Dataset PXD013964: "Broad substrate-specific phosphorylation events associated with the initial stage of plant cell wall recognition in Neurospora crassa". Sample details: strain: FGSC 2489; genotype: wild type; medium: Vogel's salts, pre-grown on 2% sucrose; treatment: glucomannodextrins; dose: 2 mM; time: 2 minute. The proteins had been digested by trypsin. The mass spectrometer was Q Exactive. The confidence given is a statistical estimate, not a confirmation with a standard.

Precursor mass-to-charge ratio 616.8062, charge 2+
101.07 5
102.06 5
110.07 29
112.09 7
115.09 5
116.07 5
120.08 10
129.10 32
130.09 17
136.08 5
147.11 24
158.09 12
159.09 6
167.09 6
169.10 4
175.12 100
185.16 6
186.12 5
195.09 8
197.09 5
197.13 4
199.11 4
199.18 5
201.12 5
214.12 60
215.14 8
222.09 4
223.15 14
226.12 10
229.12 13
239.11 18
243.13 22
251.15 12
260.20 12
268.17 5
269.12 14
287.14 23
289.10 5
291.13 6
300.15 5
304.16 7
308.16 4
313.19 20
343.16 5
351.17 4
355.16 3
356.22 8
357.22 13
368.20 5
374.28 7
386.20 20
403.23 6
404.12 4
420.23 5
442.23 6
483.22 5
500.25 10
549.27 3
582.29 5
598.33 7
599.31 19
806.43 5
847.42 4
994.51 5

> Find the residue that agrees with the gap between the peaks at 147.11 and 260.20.
The residue matching the gap of 113.09 is leucine or isoleucine (L/I), residue mass 113.08.

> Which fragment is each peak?
  101.07 Imm-Q
  102.06 Imm-E
  110.07 Imm-H
  120.08 Imm-F
  129.10 y(1)-H2O
  130.09 y(1)-NH3
  147.11 y(1)
  239.11 b(2)
  260.20 y(2)
  420.23 y(3)
  549.27 y(4)
  847.42 y(7)
  994.51 y(8)

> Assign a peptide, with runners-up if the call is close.
1. THFGQIEC(cam)LK - 99%

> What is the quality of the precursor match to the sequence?
-3.3 ppm, based on a calculated m/z of 616.8082.

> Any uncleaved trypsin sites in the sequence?
No, none.

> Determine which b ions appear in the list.
b2.